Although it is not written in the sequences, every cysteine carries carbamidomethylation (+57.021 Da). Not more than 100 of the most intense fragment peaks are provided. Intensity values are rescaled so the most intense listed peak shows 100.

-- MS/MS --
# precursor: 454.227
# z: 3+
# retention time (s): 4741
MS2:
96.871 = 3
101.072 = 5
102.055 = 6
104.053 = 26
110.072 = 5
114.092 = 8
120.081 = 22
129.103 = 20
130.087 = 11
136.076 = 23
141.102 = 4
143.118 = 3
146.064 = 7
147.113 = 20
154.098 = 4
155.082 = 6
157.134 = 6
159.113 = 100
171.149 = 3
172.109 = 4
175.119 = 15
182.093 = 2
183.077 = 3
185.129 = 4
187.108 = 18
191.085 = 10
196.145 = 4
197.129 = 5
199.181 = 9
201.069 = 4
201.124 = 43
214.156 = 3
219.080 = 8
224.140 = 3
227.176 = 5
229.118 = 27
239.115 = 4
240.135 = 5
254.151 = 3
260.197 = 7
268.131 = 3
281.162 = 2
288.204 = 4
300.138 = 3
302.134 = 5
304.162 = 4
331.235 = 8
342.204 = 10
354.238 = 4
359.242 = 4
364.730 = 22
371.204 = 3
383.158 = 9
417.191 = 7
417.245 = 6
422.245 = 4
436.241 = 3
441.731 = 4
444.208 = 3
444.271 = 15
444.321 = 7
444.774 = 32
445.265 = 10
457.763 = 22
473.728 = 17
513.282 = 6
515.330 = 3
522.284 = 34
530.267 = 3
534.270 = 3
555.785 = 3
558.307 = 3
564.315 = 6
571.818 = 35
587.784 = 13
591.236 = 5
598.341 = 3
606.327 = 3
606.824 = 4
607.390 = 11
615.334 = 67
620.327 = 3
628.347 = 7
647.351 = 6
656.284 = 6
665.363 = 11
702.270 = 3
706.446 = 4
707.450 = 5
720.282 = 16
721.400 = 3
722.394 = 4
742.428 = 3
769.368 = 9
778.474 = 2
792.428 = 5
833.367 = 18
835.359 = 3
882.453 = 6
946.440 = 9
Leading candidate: SVDILLEM(ox)CHK
P(correct): 99%
Formula: C57H97N15O19S2; Monoisotopic mass: 1359.6527 Da; Backbone bonds with an ion: 8 of 10; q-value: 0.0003; From protein: T-complex protein 1 subunit delta (CCT4, P39078); Protein positions: 131-141; Organism: Saccharomyces cerevisiae; Precursor neutral mass: 1359.659 Da; Order taken from the database: S1-V2, C9-H10
Peak labels:
- immonium E, 102.06
- immonium M, 104.05
- immonium H, 110.07
- y1-H2O, 129.10
- y1-NH3, 130.09
- y1, 147.11
- a2, 159.11
- b2, 187.11
- b3, 302.13
- internal DIL, 342.20
- y6++, 417.19
- y7-CH4SO++, 441.73
- y3, 444.21
- y7++, 473.73
- y8++, 530.27
- y9-CH4SO++, 555.79
- y9++, 587.78
- y4, 591.24
- y5-CH4SO, 656.28
- y5-H2O, 702.27
- y5, 720.28
- y6-CH4SO, 769.37
- y6, 833.37
- y7-CH4SO, 882.45
- y7, 946.44

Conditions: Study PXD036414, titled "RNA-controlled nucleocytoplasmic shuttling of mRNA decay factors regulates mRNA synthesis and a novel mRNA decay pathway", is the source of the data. The sample comes from Saccharomyces cerevisiae. Conditions of this sample: treatment: anti-FLAG pull-down (bait Xrn1-FLAG); extract: SDS-PAGE in-gel tryptic digest. Proteins were cut into peptides with trypsin. Peptides were fragmented with HCD and the spectra were recorded on Q Exactive.